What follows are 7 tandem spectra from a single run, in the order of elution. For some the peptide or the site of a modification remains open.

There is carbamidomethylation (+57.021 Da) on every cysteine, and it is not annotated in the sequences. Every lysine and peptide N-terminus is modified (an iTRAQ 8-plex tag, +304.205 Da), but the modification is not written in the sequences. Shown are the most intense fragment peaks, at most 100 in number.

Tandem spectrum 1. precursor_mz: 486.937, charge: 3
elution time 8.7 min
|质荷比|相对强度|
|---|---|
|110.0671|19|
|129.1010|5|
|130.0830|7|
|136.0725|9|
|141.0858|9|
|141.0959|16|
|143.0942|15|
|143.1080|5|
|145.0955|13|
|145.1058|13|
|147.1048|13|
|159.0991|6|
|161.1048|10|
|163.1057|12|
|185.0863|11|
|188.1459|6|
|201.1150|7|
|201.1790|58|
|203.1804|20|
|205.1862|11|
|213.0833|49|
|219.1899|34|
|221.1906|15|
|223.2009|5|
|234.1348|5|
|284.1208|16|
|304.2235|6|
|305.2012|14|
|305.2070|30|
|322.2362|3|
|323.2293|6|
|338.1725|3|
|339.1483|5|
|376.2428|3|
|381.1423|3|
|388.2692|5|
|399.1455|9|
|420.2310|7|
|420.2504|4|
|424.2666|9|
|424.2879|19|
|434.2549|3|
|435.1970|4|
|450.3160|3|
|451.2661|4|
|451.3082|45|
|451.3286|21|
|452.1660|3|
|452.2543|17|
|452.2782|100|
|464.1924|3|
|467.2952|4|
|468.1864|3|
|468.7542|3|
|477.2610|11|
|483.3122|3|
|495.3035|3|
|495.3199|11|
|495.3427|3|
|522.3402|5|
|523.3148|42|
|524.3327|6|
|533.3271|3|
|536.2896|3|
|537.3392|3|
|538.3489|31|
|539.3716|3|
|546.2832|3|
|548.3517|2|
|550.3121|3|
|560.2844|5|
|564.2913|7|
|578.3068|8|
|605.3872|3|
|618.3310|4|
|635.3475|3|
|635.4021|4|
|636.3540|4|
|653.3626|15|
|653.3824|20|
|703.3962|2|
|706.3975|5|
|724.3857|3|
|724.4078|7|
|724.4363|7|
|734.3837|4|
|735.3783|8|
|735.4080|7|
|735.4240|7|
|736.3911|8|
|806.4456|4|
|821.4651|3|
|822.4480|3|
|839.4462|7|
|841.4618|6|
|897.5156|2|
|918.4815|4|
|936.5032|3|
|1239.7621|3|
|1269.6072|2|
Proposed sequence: FAPDAN(deam)SK (very strong)
Elemental formula: C51[13C]14H103N15[15N]2O20
Intensity explained: 29%
Backbone bonds with an ion: 7 of 7
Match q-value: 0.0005
Measured neutral mass: 1457.789 Da
Ions assigned:
420.2310	y5^2
424.2879	a1
451.3286	y1
452.2782	b1
468.7542	y6^2
495.3199	a2
523.3148	b2
538.3489	y2
636.3540	y3-NH3
653.3824	y3
706.3975	y4-H2O
724.4078	y4
735.4080	b4
806.4456	b5
839.4462	y5
918.4815	y6-H2O
936.5032	y6

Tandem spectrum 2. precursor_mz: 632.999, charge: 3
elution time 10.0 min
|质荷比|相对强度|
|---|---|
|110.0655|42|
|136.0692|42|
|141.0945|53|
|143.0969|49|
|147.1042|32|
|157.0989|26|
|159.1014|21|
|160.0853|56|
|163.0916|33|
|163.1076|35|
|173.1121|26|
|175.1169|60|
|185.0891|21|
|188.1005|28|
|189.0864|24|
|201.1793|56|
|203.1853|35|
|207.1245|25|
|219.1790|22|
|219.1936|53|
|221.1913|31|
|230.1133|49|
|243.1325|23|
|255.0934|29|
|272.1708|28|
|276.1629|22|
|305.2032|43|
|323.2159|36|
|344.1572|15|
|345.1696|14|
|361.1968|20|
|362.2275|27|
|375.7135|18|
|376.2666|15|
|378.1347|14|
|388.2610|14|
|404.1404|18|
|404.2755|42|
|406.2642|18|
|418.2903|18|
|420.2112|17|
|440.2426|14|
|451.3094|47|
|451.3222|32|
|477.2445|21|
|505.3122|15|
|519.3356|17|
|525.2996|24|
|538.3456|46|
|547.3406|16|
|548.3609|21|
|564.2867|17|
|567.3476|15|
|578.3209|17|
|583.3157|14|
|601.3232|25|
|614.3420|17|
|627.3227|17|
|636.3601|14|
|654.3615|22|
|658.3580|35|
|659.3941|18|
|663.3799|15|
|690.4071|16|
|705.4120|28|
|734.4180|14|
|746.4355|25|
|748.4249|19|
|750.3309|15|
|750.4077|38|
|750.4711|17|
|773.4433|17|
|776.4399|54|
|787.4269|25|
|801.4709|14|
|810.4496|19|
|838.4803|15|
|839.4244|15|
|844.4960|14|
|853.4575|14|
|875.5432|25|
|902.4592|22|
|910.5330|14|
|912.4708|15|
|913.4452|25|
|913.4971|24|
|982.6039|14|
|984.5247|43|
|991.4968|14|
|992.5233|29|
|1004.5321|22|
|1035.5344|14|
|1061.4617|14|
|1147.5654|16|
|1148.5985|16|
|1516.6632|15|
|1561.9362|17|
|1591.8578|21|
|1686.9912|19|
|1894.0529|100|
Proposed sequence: VYSSGDAYPN(deam)SK (moderate)
Measured neutral mass: 1895.975 Da
Ions assigned:
375.7135	y4^2
404.2755	b1
451.3222	y1
538.3456	y2
567.3476	b2
627.3227	prec-NH3^3
636.3601	b3-H2O
654.3615	b3
913.4452	b6
913.4971	y5
984.5247	y6
1147.5654	b8

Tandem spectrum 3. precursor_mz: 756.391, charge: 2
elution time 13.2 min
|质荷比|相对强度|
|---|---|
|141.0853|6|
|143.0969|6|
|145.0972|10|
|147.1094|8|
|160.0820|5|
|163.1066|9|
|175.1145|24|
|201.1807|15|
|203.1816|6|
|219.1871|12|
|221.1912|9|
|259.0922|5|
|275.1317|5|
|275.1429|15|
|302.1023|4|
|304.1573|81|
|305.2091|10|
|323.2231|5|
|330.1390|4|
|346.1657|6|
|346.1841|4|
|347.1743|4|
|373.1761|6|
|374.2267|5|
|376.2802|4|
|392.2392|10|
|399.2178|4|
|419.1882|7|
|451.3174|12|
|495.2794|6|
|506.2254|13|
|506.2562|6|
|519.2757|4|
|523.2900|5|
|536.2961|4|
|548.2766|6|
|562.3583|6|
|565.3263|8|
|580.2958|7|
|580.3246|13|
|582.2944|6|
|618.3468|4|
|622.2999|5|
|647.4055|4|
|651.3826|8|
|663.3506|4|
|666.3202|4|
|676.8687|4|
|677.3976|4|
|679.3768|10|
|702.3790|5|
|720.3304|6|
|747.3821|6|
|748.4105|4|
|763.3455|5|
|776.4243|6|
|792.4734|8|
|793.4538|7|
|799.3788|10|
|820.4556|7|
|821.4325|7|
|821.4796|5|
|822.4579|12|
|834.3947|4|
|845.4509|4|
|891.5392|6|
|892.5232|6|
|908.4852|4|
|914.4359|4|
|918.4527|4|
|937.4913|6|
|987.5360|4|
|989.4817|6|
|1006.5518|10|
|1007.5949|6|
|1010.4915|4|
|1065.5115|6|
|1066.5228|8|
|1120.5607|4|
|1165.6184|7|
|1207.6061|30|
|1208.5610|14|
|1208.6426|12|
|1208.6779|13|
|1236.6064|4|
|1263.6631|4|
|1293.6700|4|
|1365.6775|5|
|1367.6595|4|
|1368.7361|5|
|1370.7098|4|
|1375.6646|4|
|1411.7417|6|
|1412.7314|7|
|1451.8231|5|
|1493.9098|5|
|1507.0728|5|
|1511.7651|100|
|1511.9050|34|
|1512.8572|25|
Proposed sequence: SMGVIVDSN(deam)ER (very strong)
Elemental formula: C55[13C]7H106N17[15N]O23S
Intensity explained: 31%
Backbone bonds with an ion: 9 of 10
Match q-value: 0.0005
Measured neutral mass: 1510.767 Da
Ions assigned:
304.1573	y2
392.2392	b1
419.1882	y3
506.2254	y4
523.2900	b2
580.2958	b3
651.3826	a4
679.3768	b4
747.3821	prec-H2O^2
792.4734	b5
891.5392	b6
989.4817	y9
1006.5518	b7
1511.7651	prec

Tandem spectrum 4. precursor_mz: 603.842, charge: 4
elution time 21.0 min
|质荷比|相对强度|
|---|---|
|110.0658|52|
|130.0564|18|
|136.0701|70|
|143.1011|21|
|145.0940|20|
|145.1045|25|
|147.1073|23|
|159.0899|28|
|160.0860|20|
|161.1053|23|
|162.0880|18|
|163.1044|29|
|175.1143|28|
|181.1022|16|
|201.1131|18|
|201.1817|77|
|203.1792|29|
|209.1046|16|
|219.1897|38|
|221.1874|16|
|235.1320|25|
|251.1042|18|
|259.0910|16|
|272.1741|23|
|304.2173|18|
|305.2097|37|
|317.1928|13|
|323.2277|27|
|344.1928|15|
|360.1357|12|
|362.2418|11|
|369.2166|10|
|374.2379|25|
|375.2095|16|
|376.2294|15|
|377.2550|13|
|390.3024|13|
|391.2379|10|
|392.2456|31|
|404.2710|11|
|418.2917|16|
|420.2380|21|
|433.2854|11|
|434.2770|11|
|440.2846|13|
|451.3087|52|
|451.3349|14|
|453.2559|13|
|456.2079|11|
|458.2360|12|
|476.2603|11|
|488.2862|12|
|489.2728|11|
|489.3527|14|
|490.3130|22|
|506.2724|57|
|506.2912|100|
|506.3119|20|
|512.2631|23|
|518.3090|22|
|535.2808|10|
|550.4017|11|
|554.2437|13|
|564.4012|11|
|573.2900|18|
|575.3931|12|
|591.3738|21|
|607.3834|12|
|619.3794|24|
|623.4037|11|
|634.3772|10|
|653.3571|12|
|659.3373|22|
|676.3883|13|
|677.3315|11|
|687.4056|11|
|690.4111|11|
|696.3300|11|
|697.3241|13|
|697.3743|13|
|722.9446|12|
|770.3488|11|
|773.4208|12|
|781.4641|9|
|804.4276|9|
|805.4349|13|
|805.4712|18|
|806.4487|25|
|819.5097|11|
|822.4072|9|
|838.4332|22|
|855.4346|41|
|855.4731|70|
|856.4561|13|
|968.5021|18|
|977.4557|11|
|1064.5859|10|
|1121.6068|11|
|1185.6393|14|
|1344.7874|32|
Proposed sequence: SNIADYVGKPVFHAER with an M+1 precursor (very strong)
Elemental formula: C95[13C]14H171N29[15N]2O30
Intensity explained: 19%
Backbone bonds with an ion: 10 of 15
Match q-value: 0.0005
Measured neutral mass: 2411.339 Da (M+1 peak)
Ions assigned:
392.2456	b1
488.2862	b2-H2O
489.2728	b2-NH3
506.2912	b2
512.2631	y4
591.3738	a3
619.3794	b3
659.3373	y5
690.4111	b4
805.4349	b5
838.4332	y7-NH3
855.4346	y7
968.5021	b6
1344.7874	y9

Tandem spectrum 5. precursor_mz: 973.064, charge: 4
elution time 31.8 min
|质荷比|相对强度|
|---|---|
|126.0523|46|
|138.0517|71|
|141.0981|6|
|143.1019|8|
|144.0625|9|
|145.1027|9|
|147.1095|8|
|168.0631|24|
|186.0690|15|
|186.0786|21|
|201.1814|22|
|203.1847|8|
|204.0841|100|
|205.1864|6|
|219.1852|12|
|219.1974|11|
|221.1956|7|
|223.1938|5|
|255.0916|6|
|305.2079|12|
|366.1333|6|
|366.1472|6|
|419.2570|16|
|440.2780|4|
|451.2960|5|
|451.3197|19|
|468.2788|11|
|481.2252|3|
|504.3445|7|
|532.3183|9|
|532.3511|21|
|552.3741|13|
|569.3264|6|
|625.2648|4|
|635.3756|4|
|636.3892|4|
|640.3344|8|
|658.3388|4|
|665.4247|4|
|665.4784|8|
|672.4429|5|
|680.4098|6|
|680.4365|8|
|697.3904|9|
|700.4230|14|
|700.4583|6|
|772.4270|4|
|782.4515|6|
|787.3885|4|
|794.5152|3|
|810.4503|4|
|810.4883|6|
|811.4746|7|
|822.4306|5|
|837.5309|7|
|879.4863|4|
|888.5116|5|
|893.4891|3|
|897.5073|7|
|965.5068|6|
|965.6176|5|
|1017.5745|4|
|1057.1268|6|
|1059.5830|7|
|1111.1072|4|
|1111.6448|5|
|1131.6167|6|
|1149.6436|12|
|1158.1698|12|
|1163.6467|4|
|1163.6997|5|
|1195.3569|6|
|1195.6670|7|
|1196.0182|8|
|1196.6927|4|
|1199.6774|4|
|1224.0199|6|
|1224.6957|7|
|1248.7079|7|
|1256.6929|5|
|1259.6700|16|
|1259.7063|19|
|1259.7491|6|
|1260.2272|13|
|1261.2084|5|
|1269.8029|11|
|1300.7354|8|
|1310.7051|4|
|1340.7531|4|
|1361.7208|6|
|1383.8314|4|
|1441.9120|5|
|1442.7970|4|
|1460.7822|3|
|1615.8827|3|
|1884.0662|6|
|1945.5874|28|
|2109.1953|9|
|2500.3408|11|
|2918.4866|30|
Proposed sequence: YTAGISFSKPDSSASIILGDKGDTIK with an M+1 precursor (strong)
Elemental formula: C146[13C]28H287N41[15N]4O53
Intensity explained: 11%
Backbone bonds with an ion: 11 of 25
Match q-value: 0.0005
Measured neutral mass: 3888.227 Da (M+1 peak)
Ions assigned:
419.2570	y5^2
440.2780	a1
451.3197	y1
468.2788	b1
569.3264	b2
697.3904	b4
782.4515	b9^2
879.4863	b6-H2O
888.5116	b11^2
897.5073	b6
1057.1268	y15^2
1111.1072	b16^2
1131.6167	b8
1269.8029	y6

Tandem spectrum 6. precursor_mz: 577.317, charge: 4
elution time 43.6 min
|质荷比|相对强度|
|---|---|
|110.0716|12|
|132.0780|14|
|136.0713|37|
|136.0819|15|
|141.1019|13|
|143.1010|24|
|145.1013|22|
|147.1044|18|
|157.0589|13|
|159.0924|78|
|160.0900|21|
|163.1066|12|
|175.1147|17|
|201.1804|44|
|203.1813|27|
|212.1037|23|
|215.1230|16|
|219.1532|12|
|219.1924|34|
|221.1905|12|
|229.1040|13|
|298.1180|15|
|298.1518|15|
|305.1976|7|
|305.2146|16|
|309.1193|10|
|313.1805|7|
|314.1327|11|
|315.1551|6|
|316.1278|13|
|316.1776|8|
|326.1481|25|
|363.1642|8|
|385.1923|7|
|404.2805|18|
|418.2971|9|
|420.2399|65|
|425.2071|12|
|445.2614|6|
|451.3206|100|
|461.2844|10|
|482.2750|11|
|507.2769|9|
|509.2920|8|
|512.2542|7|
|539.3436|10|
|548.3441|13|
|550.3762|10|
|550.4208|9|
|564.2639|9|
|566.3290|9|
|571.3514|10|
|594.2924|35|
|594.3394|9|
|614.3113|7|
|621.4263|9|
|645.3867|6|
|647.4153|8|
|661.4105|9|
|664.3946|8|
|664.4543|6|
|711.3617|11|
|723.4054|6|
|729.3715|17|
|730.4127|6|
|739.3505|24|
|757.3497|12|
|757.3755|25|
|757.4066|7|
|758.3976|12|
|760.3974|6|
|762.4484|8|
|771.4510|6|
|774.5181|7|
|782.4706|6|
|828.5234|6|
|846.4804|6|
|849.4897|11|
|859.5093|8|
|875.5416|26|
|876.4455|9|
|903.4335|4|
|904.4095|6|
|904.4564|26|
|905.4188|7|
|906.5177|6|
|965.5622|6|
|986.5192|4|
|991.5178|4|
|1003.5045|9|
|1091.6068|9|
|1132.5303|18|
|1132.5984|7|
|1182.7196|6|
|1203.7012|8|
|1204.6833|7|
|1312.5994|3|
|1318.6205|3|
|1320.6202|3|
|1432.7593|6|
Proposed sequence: N(deam)SSYFVEWIPNNVK (very strong)
Elemental formula: C93[13C]14H160N24[15N]2O30
Intensity explained: 33%
Backbone bonds with an ion: 10 of 13
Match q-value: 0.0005
Measured neutral mass: 2305.239 Da
Ions assigned:
159.0924	Imm-W
305.2146	cleaved tag
326.1481	internal PNN
420.2399	b1
451.3206	y1
507.2769	b2
550.3762	y2
594.2924	b3
647.4153	y3-NH3
729.3715	a4
739.3505	b4-H2O
757.3755	b4
875.5416	y5
1003.5045	b6
1132.5303	b7
1318.6205	b8

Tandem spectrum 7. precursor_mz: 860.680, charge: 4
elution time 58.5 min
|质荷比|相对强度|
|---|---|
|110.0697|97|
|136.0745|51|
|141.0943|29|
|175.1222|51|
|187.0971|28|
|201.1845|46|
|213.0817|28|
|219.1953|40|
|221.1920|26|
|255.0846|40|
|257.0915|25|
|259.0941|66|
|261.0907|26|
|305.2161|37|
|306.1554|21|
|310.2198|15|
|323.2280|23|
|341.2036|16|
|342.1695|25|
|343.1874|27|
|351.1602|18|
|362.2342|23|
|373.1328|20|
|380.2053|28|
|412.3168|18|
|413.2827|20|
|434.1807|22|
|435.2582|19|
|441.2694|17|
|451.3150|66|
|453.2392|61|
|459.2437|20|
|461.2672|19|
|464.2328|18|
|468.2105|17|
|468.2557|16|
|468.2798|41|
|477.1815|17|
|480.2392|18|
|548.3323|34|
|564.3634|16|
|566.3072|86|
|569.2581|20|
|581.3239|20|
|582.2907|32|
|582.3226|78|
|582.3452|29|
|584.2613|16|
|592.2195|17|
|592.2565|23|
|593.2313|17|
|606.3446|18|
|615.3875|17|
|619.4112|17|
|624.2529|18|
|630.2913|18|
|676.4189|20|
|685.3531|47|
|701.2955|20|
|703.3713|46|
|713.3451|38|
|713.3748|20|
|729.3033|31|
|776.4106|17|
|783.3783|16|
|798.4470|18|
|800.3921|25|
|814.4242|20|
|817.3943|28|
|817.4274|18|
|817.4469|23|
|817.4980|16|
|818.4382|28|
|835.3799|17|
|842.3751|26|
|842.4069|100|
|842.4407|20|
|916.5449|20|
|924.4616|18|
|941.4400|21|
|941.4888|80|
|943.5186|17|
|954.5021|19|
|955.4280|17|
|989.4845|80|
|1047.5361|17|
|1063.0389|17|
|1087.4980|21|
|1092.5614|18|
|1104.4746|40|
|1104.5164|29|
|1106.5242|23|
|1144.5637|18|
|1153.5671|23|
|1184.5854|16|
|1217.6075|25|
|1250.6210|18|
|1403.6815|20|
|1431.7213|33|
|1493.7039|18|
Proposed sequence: YNMEVPDSYEHLLLDVIDGDNHLFMR (very strong)
Elemental formula: C146[13C]7H231N38[15N]O47S2
Intensity explained: 38%
Backbone bonds with an ion: 17 of 25
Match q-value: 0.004
Measured neutral mass: 3438.691 Da
Ions assigned:
110.0697	Imm-H
136.0745	Imm-Y
175.1222	y1
305.2161	cleaved tag
306.1554	y2
453.2392	y3
468.2798	b1
566.3072	y4
582.3226	b2
685.3531	a3
703.3713	y5
713.3748	b3
800.3921	y6-NH3
817.4274	y6
835.3799	b11^2
842.4069	b4
924.4616	b5-NH3
941.4888	b5
954.5021	y16^2
989.4845	y8
1104.4746	y9
1153.5671	b7
1217.6075	b18-NH3^2
1403.6815	b9

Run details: The specimen is from Arachis hypogaea. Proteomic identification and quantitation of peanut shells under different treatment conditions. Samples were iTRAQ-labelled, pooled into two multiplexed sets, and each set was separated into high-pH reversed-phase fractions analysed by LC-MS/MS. Sample conditions: run type: fraction series; material: shell; extract: high-pH reversed-phase peptide fraction; itraq channels: mixed treatment conditions. Digestion was done with trypsin. Recorded on TripleTOF 5600.